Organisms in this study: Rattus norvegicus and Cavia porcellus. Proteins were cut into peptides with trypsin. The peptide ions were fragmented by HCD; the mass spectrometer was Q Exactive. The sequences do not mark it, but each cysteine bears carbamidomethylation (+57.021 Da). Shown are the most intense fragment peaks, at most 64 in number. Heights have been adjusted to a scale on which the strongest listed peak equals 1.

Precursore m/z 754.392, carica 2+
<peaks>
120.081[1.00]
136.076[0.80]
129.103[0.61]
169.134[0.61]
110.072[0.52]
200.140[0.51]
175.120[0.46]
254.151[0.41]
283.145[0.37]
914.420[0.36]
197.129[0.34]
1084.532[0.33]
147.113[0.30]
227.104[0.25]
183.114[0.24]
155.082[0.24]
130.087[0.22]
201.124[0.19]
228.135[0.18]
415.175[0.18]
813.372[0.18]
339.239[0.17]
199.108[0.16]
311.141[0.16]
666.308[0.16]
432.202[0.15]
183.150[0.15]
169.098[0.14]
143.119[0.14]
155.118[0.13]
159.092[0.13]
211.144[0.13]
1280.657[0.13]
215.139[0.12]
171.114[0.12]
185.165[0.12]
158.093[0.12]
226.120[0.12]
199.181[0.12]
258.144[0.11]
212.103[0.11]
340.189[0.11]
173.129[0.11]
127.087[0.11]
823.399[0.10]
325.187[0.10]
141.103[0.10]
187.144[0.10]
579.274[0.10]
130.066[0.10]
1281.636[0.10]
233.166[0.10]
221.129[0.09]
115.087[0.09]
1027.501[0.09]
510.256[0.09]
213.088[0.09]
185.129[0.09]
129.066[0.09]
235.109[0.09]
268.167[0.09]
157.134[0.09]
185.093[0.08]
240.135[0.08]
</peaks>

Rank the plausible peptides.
{"NLPVGITFSFPCR": 0.99}

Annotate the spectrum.
175.120 -> y1, 432.202 -> y3, 579.274 -> y4, 666.308 -> y5, 813.372 -> y6, 914.420 -> y7, 1027.501 -> y8, 1084.532 -> y9, 1280.657 -> y11, 228.135 -> b2, 325.187 -> b3, 158.093 -> y1-NH3, 415.175 -> y3-NH3, 200.140 -> a2, 254.151 -> PVG internal, 120.081 -> immonium F

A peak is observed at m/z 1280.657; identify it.
Peak at m/z 1280.657, assigned y11: the last 11 residues (PVGITFSFPCR), charge 1+.

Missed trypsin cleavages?
Count: 0.

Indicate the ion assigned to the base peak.
The peak at m/z 120.081 is the ion immonium F, which here means the immonium ion of phenylalanine.